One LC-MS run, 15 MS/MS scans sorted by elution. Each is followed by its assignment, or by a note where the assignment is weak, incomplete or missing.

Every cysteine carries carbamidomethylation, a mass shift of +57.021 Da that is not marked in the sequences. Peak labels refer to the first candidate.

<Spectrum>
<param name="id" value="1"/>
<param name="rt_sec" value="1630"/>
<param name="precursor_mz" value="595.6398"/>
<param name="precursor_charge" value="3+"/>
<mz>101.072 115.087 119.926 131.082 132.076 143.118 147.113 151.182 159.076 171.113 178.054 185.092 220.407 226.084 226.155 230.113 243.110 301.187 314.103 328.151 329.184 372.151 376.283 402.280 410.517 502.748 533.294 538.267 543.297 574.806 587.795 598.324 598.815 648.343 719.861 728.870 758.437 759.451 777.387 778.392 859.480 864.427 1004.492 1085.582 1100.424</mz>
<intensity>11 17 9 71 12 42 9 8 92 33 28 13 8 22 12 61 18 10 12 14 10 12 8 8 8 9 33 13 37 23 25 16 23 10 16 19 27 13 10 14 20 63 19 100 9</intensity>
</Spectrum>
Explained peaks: y1 +K (147.113), y5 (533.294), y7 +PK (758.437), y8 +T (859.480), y10 +PE (1085.582), y10++ (543.297), y13++ +ENQ (728.870), y14++ +V (778.392), b2 +SA (159.076), b3 +A (230.113), b4 +V (329.184), y11-H2O++ (598.324), y11-NH3++ (598.815), y13-H2O++ (719.861), a2 (131.082), a4 (301.187), internal AV-CO (143.118), internal AV (171.113), internal PK (226.155), internal NQ (243.110), internal PET (328.151), internal ENQ (372.151), immonium Q (101.072)
Top candidate: SAAVENQPETPKPTTSK, 0.99
Precursor mass error: +1.3 ppm
Share of listed intensity explained: 67%
Backbone bonds with an ion: 8 of 16
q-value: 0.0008
Observed mass: 1783.898 Da

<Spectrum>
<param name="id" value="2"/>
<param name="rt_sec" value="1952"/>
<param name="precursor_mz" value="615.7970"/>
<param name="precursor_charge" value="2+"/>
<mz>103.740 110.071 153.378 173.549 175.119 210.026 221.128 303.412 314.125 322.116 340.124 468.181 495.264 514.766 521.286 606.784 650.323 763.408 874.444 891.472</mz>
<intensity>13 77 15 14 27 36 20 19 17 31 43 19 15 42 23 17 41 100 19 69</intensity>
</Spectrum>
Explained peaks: y1 +R (175.119), y4 +QAF (521.286), y5 +E (650.323), y6 +L (763.408), y7 +Q (891.472), y8++ +H (514.766), b3 +SDH (340.124), b4 +Q (468.181), y7-NH3 (874.444), b3-H2O (322.116), parent-H2O++ (606.784), immonium H (110.071)
Top candidate: SDHQLEQAFR, 0.99
Precursor mass error: +0.4 ppm
Share of listed intensity explained: 77%
Backbone bonds with an ion: 6 of 9
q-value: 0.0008
Observed mass: 1229.579 Da

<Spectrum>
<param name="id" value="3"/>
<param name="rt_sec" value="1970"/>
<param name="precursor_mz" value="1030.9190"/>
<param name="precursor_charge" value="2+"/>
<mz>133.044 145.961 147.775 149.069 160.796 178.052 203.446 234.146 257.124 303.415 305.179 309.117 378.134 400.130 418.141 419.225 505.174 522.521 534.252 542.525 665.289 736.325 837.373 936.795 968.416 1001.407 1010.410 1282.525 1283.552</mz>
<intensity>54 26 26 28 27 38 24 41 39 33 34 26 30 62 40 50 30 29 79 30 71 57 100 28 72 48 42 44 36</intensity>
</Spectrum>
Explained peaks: y2 +SK (234.146), y3 +A (305.179), y4 +N (419.225), y5 +D (534.252), y6 +M (665.289), y7 +A (736.325), y8 +T (837.373), y9 +M (968.416), b4 (418.141), b5 +S (505.174), b4-H2O (400.130), immonium C(cam) (133.044)
Top candidate: EGACSEQ(+0.98)SSRMTAMDNASK, 0.85 / EGACSEQSSRMTAMDNASK isolated at M+1, 0.05
The extra dalton could be deamidation or an isotope peak.
Precursor mass error: -0.5 ppm
Share of listed intensity explained: 55%
Backbone bonds with an ion: 10 of 18
Observed mass: 2059.823 Da

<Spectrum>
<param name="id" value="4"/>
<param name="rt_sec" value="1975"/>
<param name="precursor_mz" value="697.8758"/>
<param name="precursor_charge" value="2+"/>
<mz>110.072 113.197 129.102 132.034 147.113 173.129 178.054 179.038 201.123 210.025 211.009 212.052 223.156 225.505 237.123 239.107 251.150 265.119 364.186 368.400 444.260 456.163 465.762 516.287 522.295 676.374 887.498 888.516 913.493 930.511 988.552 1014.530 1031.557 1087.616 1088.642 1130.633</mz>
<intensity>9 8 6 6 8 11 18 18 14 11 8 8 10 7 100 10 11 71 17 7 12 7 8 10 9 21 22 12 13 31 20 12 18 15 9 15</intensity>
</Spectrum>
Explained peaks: y1 +K (147.113), y5 (676.374), y7 +PR(+0.98) (930.511), y7++ (465.762), y8 +T (1031.557), y8++ (516.287), y9 +V (1130.633), b2 +TY (265.119), b3 +V (364.186), y1-H2O (129.102), y7-NH3 (913.493), y8-NH3 (1014.530), a2 (237.123), internal VT-CO (173.129), internal VT (201.123)
Top candidate: TYVTPR(+0.98)RPFEK, 0.75 / TYVTPRR(+0.98)PFEK, 0.15
Too few site-determining ions to place the modification firmly.
Source protein: Small ribosomal subunit protein uS4 (RPS9, P46781)
Species: Homo sapiens
Observed mass: 1393.737 Da

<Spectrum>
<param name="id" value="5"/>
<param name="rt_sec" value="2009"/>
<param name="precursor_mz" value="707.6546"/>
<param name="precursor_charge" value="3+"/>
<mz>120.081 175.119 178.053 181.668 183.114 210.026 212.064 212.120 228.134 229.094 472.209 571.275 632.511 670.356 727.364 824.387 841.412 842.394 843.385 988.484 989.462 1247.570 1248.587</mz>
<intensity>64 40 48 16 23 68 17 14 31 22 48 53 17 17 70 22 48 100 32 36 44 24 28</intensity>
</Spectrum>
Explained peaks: y1 +R (175.119), y3 +CH (472.209), y4 +V (571.275), y6 +GV (727.364), y7 +N(+0.98) (842.394), y8 +F (989.462), y11 +GTT (1248.587), b2 +IN (228.134), internal NN (229.094), immonium F (120.081)
Top candidate: INNNNSSEGTTFN(+0.98)GVVCHR, 0.70
Observed mass: 2119.942 Da

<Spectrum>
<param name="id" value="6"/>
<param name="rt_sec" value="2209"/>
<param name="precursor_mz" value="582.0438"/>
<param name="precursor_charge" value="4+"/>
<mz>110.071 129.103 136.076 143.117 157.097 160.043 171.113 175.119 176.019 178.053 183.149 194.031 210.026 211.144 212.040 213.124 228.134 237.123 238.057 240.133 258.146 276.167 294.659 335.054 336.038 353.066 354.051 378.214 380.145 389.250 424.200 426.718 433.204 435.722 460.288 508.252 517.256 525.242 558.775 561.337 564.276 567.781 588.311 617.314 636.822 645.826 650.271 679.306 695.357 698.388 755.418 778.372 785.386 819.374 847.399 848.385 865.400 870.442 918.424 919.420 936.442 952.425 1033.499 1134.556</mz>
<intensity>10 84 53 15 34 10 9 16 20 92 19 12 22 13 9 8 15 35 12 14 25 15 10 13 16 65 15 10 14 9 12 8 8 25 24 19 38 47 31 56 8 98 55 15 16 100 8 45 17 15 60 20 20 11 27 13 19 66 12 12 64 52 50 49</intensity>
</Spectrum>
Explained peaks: y1 +R (175.119), y2 +T (276.167), y3 +L (389.250), y4 +A (460.288), y5 +T (561.337), y6 +H (698.388), y7 +G (755.418), y7++ (378.214), y8 +D (870.442), y8++ (435.722), y9 +Y (1033.499), y9++ (517.256), y10 +T (1134.556), y10++ (567.781), y11++ +V (617.314), y12++ +G (645.826), y13++ +V (695.357), b5 (564.276), b6 +N(+0.98) (679.306), b7 +V (778.372), b8 +S (865.400), b8++ (433.204), b9 +A (936.442), y8-H2O++ (426.718), y9-H2O++ (508.252), y10-H2O++ (558.775), y12-H2O++ (636.822), b8-H2O (847.399), b8-NH3 (848.385), b8-H2O++ (424.200), b9-H2O (918.424), b9-NH3 (919.420), internal VG-CO (129.103), internal AV-CO (143.117), internal VG (157.097), internal AV (171.113), internal AVG (228.134), internal VSA-H2O (240.133), internal VSA (258.146), internal TYD (380.145), immonium H (110.071), immonium Y (136.076)
Top candidate: KYSQGN(+0.98)VSAVGVTYDGHTALTR, 0.95
Precursor mass error: +2.8 ppm
Share of listed intensity explained: 69%
Backbone bonds with an ion: 17 of 21
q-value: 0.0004
Observed mass: 2324.146 Da

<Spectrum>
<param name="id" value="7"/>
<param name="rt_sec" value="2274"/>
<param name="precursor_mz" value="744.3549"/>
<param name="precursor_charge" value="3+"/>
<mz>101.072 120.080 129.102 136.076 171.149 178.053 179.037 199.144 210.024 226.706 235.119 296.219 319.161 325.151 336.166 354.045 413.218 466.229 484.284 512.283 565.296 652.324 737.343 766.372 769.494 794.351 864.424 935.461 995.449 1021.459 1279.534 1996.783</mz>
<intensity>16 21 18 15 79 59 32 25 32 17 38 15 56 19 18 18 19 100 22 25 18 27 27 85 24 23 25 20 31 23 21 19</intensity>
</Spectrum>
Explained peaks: y3 +GDK (319.161), y4 +F (466.229), y5 +V (565.296), y6 +S (652.324), b2 +VV (199.144), b8 (864.424), b9 +A (935.461), y1-H2O (129.102), y9-NH3 (1021.459), y12-NH3 (1279.534), a2 (171.149), internal PH (235.119), internal PHT (336.166), immonium F (120.080)
Top candidate: VVPHTLCGAGSNDRN(+0.98)SVFGDK, 0.75 / VVPHTLCGAGSN(+0.98)DRNSVFGDK, 0.10
Observed mass: 2230.043 Da

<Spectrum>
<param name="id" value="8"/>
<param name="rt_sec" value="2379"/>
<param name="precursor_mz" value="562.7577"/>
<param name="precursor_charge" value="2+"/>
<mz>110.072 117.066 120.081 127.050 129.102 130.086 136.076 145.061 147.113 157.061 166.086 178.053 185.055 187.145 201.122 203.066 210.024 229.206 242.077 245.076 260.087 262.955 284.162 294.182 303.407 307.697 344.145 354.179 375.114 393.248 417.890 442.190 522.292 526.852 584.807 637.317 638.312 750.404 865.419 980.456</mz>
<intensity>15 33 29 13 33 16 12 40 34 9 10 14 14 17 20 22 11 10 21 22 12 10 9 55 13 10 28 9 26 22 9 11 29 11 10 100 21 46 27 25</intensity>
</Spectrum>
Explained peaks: y1 +K (147.113), y2 +F (294.182), y3 +V (393.248), y4 +E (522.292), y5 +N(+0.98) (637.317), y6 +I (750.404), y7 +D (865.419), y8 +D (980.456), b2 +GS (145.061), b3 +D (260.087), b4 +D (375.114), y1-H2O (129.102), y1-NH3 (130.086), b2-H2O (127.050), b3-H2O (242.077), a2 (117.066), internal SD-H2O (185.055), internal SD (203.066), internal N(+0.98)E (245.076), internal DDI (344.145), immonium F (120.081)
Top candidate: GSDDIN(+0.98)EVFK, 0.99
Precursor mass error: -2.2 ppm
Share of listed intensity explained: 74%
Backbone bonds with an ion: 8 of 9
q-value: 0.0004
Observed mass: 1123.501 Da

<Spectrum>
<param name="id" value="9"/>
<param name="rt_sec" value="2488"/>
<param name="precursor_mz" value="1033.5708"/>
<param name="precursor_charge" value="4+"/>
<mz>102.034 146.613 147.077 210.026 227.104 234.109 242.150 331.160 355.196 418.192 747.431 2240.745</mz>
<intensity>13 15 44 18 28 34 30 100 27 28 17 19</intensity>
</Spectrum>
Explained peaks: y1 +Q (147.077), y2 +S (234.109), y3 +P (331.160), y4 +S (418.192), b2 +QI (242.150), internal PE (227.104), internal PEK (355.196)
Top candidate: QIIPEKPPLAEKPQVADKPVIAEKPVLNRPESEASPSQ isolated at M+1, 0.60
Observed mass: 4130.254 Da (M+1 peak)

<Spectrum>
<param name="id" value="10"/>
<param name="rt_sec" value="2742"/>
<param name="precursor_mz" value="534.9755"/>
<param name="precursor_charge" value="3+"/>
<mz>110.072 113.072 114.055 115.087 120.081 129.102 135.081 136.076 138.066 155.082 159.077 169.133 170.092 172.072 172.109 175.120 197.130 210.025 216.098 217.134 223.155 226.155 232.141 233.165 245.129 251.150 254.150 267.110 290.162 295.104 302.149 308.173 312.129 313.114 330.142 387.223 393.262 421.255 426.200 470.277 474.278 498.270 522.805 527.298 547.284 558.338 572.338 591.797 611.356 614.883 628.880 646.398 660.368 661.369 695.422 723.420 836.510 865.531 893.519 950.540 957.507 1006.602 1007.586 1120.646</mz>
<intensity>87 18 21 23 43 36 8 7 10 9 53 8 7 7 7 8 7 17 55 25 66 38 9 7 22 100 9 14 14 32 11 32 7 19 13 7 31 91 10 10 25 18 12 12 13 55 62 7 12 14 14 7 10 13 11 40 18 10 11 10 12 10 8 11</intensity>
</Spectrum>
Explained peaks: y9 (957.507), b2 +HL (251.150), b3 +G (308.173), b4 +I (421.255), b6 +PK (646.398), b9++ +PFG (474.278), b10++ +P (522.805), b11++ +V (572.338), b12++ +I (628.880), y1-NH3 (159.077), y2-NH3 (216.098), y3-NH3 (330.142), b3-H2O (290.162), a2 (223.155), a4 (393.262), internal GP (155.082), internal PV-CO (169.133), internal NG (172.072), internal PV (197.130), internal PF-CO (217.134), internal PK (226.155), internal PF (245.129), internal GPV (254.150), internal PFG (302.149), internal PKPF (470.277), internal PFGPV (498.270), internal PKPFG (527.298), internal PFGPVI (611.356), immonium H (110.072), immonium F (120.081)
Top candidate: HLGIPKPFGPVINGR(+0.98), 0.90
Precursor mass error: +0.3 ppm
Share of listed intensity explained: 64%
Backbone bonds with an ion: 8 of 14
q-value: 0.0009
Source protein: Protein-arginine deiminase type-4 (PADI4, Q9UM07)
Species: Homo sapiens
Observed mass: 1601.905 Da

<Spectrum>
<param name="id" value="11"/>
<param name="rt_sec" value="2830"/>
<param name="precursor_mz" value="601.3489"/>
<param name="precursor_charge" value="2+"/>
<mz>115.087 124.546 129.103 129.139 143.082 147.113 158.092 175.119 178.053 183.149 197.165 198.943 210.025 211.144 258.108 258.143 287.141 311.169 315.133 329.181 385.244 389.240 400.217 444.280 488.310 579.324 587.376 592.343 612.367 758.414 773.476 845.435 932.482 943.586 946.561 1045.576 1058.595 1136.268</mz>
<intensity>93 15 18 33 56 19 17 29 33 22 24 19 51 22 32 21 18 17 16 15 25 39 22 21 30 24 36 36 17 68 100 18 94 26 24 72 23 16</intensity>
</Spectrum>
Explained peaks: y1 +K (147.113), y3 +LE (389.240), y4 +V (488.310), y5 +V (587.376), y7 +SV (773.476), y9 +GL (943.586), y10 +D (1058.595), b2 +AA (143.082), b3 +D (258.108), b4 +G (315.133), y1-H2O (129.103), y2-H2O (258.143), a2 (115.087), internal SVVV (385.244)
Top candidate: AADGLSVVVLEK isolated at M+1, 0.99
Share of listed intensity explained: 42%
Backbone bonds with an ion: 8 of 11
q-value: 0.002
Observed mass: 1200.683 Da (M+1 peak)

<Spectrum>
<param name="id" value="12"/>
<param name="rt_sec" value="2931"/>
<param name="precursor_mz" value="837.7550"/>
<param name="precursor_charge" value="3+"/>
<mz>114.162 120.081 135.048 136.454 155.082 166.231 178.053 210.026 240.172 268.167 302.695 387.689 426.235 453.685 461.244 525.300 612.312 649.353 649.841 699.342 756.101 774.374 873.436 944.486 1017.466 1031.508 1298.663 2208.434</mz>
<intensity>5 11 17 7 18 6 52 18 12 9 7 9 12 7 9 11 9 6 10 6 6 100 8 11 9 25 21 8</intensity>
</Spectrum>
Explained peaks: y4 (461.244), y7 +PSE (774.374), y7++ (387.689), y8 +V (873.436), y9 +A (944.486), y10 +S (1031.508), y13 +PGI (1298.663), y13++ (649.841), b8 (1017.466), internal PG (155.082), internal PGI (268.167), internal PGISA (426.235), internal PGISAV (525.300)
Top candidate: ETQRLMQ(+0.98)EPVPGISAVPSETNAR, 0.45 / ETQ(+0.98)RLMQEPVPGISAVPSETNAR, 0.40
Observed mass: 2510.243 Da

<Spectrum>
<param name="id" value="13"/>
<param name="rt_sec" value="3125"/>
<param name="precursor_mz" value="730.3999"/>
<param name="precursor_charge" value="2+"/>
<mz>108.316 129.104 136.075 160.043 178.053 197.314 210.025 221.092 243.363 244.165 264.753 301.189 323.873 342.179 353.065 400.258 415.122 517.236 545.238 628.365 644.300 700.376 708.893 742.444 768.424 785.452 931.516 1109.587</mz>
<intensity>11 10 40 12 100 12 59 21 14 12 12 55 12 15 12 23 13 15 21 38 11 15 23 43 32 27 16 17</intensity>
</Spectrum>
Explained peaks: y2 +PK (244.165), y3 +G (301.189), y4 +V (400.258), y6 +DL (628.365), b2 +YG (221.092), y1-H2O (129.104), y10-NH3 (1109.587), b5-H2O (545.238), immonium Y (136.075)
Top candidate: YGLN(+0.98)NIRDLVGPK, 0.40 / YGLNN(+0.98)IRDLVGPK, 0.25
Observed mass: 1458.785 Da

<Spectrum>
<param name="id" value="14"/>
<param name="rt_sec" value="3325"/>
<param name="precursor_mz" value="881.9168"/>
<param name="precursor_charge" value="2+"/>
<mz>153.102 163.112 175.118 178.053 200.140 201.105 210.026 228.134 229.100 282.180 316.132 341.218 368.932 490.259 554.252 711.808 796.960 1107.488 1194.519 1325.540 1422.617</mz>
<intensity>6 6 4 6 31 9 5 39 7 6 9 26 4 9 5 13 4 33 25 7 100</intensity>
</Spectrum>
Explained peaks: y1 +R (175.118), y4 +EVS (490.259), y9 (1107.488), y9++ (554.252), y10 +S (1194.519), y12 +PM (1422.617), y12++ (711.808), b2 +NL (228.134), b3 +L (341.218), a2 (200.140), internal PM-CO (201.105), internal PM (229.100), internal PMS (316.132)
Top candidate: NLLPMSPEEFDEVSR, 0.90
Precursor mass error: -3.0 ppm
Share of listed intensity explained: 88%
Backbone bonds with an ion: 6 of 14
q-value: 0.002
Source protein: Signal transducer and activator of transcription 1-alpha/beta (STAT1, P42224)
Species: Homo sapiens
Observed mass: 1761.819 Da

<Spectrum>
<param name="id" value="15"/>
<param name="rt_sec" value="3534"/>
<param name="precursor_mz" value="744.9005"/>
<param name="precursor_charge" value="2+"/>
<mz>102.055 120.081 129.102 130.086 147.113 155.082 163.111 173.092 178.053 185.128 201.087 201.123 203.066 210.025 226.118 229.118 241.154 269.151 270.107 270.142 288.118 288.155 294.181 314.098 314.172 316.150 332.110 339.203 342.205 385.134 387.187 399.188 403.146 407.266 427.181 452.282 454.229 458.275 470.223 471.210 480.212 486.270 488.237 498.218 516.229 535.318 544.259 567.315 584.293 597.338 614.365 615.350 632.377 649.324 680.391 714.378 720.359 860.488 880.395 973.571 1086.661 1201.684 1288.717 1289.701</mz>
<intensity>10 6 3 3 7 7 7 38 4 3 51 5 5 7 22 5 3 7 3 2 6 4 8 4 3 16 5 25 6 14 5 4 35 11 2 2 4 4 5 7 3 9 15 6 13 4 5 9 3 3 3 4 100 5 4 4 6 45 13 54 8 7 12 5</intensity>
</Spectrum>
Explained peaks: y1 +K (147.113), y2 +F (294.181), y3 +L (407.266), y4 +Q (535.318), y5 +P (632.377), y7 +DI (860.488), y8 +I (973.571), y9 +I (1086.661), y10 +D (1201.684), y11 +S (1288.717), b2 +AE (201.087), b3 +S (288.118), b4 +D (403.146), b5 +I (516.229), y1-H2O (129.102), y1-NH3 (130.086), y5-NH3 (615.350), b3-H2O (270.107), b4-H2O (385.134), b5-H2O (498.218), a2 (173.092), a5 (488.237), internal DI-CO (201.123), internal SD (203.066), internal PQ (226.118), internal DI (229.118), internal ESD-H2O (314.098), internal SDI (316.150), internal ESD (332.110), internal IPQ (339.203), internal DII (342.205), internal DIPQ (454.229), internal PQLF (486.270), immonium E (102.055), immonium F (120.081)
Top candidate: AESDIIDIPQLFK, 0.99
Precursor mass error: -0.5 ppm
Share of listed intensity explained: 80%
Backbone bonds with an ion: 10 of 12
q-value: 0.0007
Source protein: Protein-arginine deiminase type-4 (PADI4, Q9UM07)
Species: Homo sapiens
Observed mass: 1487.786 Da

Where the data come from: Protein cleavage by trypsin. Data were collected with HCD fragmentation on Q Exactive.